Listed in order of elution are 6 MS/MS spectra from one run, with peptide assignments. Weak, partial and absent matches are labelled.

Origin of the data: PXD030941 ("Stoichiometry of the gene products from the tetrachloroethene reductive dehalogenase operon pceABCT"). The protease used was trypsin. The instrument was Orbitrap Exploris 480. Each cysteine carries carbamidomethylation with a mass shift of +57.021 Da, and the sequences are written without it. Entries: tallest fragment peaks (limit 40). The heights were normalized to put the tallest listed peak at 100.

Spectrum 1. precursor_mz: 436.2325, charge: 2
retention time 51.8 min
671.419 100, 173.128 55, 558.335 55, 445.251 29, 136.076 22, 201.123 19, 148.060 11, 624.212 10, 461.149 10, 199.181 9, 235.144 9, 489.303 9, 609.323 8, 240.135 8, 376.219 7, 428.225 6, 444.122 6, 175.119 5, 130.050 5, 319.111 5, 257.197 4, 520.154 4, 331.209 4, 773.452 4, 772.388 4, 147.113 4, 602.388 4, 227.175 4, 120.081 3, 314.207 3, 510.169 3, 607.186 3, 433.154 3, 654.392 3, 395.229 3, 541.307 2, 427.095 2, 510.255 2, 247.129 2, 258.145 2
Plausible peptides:
1. VYVDFTK [0.90]
Explained peaks:
671.419 100 "?", 173.128 55 "?", 558.335 55 "?", 445.251 29 "?", 136.076 22 "Y immonium", 201.123 19 "?", 148.060 11 "?", 624.212 10 "?", 461.149 10 "?", 199.181 9 "?", 235.144 9 "a2", 489.303 9 "?", 609.323 8 "y5", 240.135 8 "?", 376.219 7 "?", 428.225 6 "?", 444.122 6 "?", 175.119 5 "?", 130.050 5 "?", 319.111 5 "?", 257.197 4 "?", 520.154 4 "?", 331.209 4 "?", 773.452 4 "?", 772.388 4 "y6", 147.113 4 "y1", 602.388 4 "?", 227.175 4 "?", 120.081 3 "F immonium", 314.207 3 "?", 510.169 3 "?", 607.186 3 "?", 433.154 3 "?", 654.392 3 "?", 395.229 3 "y3", 541.307 2 "?", 427.095 2 "?", 510.255 2 "y4", 247.129 2 "?", 258.145 2 "?"

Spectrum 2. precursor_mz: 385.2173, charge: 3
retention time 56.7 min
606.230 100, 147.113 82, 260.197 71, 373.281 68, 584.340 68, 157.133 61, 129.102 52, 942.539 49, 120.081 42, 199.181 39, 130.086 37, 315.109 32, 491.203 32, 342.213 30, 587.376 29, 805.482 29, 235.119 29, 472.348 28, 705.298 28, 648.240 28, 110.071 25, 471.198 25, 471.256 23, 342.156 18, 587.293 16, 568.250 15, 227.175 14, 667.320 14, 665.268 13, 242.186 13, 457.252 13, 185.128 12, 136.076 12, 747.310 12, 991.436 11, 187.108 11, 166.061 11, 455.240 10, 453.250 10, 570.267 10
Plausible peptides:
1. NPHFADVLLK [0.99]
Explained peaks:
606.230 100 "?", 147.113 82 "y1", 260.197 71 "y2", 373.281 68 "y3", 584.340 68 "?", 157.133 61 "?", 129.102 52 "y1-H2O", 942.539 49 "y8", 120.081 42 "F immonium", 199.181 39 "?", 130.086 37 "y1-NH3", 315.109 32 "?", 491.203 32 "?", 342.213 30 "?", 587.376 29 "y5", 805.482 29 "y7", 235.119 29 "?", 472.348 28 "y4", 705.298 28 "?", 648.240 28 "?", 110.071 25 "H immonium", 471.198 25 "internal HFAD", 471.256 23 "?", 342.156 18 "?", 587.293 16 "?", 568.250 15 "internal PHFAD", 227.175 14 "?", 667.320 14 "internal PHFADV", 665.268 13 "b6-NH3", 242.186 13 "y2-H2O", 457.252 13 "?", 185.128 12 "?", 136.076 12 "?", 747.310 12 "?", 991.436 11 "?", 187.108 11 "?", 166.061 11 "?", 455.240 10 "?", 453.250 10 "?", 570.267 10 "?"

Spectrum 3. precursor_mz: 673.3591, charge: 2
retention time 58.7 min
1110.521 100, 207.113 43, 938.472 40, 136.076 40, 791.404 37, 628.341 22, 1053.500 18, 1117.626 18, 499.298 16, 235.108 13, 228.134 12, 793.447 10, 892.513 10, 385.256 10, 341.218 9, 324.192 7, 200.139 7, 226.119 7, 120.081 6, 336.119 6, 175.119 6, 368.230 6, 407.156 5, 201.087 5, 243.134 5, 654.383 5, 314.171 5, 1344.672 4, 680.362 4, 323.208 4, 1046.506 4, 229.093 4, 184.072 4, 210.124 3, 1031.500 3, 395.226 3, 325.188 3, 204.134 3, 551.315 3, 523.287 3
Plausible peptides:
1. NNPQVIEAYLGK [0.99]
Explained peaks:
1110.521 100 "?", 207.113 43 "?", 938.472 40 "?", 136.076 40 "Y immonium", 791.404 37 "?", 628.341 22 "?", 1053.500 18 "?", 1117.626 18 "y10", 499.298 16 "?", 235.108 13 "?", 228.134 12 "?", 793.447 10 "y7", 892.513 10 "y8", 385.256 10 "?", 341.218 9 "?", 324.192 7 "?", 200.139 7 "?", 226.119 7 "?", 120.081 6 "?", 336.119 6 "?", 175.119 6 "?", 368.230 6 "?", 407.156 5 "?", 201.087 5 "?", 243.134 5 "?", 654.383 5 "?", 314.171 5 "?", 1344.672 4 "?", 680.362 4 "y6", 323.208 4 "?", 1046.506 4 "?", 229.093 4 "b2", 184.072 4 "?", 210.124 3 "?", 1031.500 3 "?", 395.226 3 "?", 325.188 3 "?", 204.134 3 "y2", 551.315 3 "y5", 523.287 3 "?"

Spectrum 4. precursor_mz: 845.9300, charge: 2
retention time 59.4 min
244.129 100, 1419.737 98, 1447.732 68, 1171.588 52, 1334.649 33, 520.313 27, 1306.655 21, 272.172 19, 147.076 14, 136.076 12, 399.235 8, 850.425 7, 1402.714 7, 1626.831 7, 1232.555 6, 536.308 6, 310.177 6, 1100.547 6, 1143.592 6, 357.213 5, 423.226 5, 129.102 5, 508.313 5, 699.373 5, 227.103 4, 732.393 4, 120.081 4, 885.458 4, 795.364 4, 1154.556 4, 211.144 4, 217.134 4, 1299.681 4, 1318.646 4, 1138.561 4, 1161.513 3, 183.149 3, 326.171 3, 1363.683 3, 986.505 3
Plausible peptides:
1. RIEPGQGFTNAYLPQ [0.99]
Explained peaks:
244.129 100 "y2", 1419.737 98 "a13", 1447.732 68 "b13", 1171.588 52 "b11", 1334.649 33 "b12", 520.313 27 "?", 1306.655 21 "a12", 272.172 19 "?", 147.076 14 "y1", 136.076 12 "Y immonium", 399.235 8 "b3", 850.425 7 "?", 1402.714 7 "?", 1626.831 7 "?", 1232.555 6 "?", 536.308 6 "?", 310.177 6 "?", 1100.547 6 "b10", 1143.592 6 "a11", 357.213 5 "y3", 423.226 5 "?", 129.102 5 "?", 508.313 5 "?", 699.373 5 "?", 227.103 4 "y2-NH3", 732.393 4 "?", 120.081 4 "F immonium", 885.458 4 "b8", 795.364 4 "?", 1154.556 4 "b11-NH3", 211.144 4 "internal LP", 217.134 4 "?", 1299.681 4 "?", 1318.646 4 "?", 1138.561 4 "y10", 1161.513 3 "?", 183.149 3 "internal LP-CO", 326.171 3 "?", 1363.683 3 "?", 986.505 3 "b9"

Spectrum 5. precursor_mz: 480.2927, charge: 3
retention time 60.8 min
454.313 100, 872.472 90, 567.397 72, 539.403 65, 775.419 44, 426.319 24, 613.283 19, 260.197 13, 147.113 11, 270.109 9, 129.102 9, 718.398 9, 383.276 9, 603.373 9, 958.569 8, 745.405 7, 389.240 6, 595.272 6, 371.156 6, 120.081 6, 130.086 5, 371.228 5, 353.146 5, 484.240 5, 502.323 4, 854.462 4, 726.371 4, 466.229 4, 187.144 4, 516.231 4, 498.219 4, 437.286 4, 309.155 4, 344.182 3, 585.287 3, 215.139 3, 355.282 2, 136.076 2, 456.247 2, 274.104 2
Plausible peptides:
1. RLIALPGDTIEIK [0.99]
Explained peaks:
454.313 100 "b4", 872.472 90 "y8", 567.397 72 "b5", 539.403 65 "a5", 775.419 44 "y7", 426.319 24 "a4", 613.283 19 "internal PGDTIE", 260.197 13 "y2", 147.113 11 "y1", 270.109 9 "internal PGD", 129.102 9 "y1-H2O", 718.398 9 "y6", 383.276 9 "b3", 603.373 9 "y5", 958.569 8 "?", 745.405 7 "?", 389.240 6 "y3", 595.272 6 "?", 371.156 6 "internal PGDT", 120.081 6 "?", 130.086 5 "y1-NH3", 371.228 5 "y3-H2O", 353.146 5 "?", 484.240 5 "internal PGDTI", 502.323 4 "y4", 854.462 4 "y8-H2O", 726.371 4 "?", 466.229 4 "?", 187.144 4 "internal TI-CO", 516.231 4 "?", 498.219 4 "?", 437.286 4 "b4-NH3", 309.155 4 "?", 344.182 3 "internal TIE", 585.287 3 "?", 215.139 3 "internal TI", 355.282 2 "a3", 136.076 2 "?", 456.247 2 "?", 274.104 2 "internal GDT"

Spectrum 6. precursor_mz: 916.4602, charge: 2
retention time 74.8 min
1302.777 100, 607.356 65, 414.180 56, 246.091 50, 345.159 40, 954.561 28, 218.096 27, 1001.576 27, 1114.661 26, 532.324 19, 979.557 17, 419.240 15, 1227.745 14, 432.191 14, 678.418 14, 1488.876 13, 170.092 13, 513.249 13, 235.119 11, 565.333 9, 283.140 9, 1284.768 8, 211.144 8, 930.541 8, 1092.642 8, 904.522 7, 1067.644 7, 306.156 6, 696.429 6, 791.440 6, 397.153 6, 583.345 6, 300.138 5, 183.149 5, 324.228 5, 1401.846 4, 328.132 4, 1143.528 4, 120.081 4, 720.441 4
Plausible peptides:
1. GEGQDDYLPLVEEVLR [0.60]
2. none of these [0.40]
Explained peaks:
1302.777 100 "?", 607.356 65 "y10-NH3++", 414.180 56 "?", 246.091 50 "?", 345.159 40 "?", 954.561 28 "y8", 218.096 27 "?", 1001.576 27 "?", 1114.661 26 "?", 532.324 19 "?", 979.557 17 "?", 419.240 15 "?", 1227.745 14 "?", 432.191 14 "?", 678.418 14 "?", 1488.876 13 "?", 170.092 13 "?", 513.249 13 "?", 235.119 11 "?", 565.333 9 "?", 283.140 9 "?", 1284.768 8 "?", 211.144 8 "?", 930.541 8 "?", 1092.642 8 "?", 904.522 7 "?", 1067.644 7 "y9", 306.156 6 "?", 696.429 6 "?", 791.440 6 "?", 397.153 6 "?", 583.345 6 "?", 300.138 5 "?", 183.149 5 "?", 324.228 5 "?", 1401.846 4 "?", 328.132 4 "?", 1143.528 4 "?", 120.081 4 "?", 720.441 4 "?"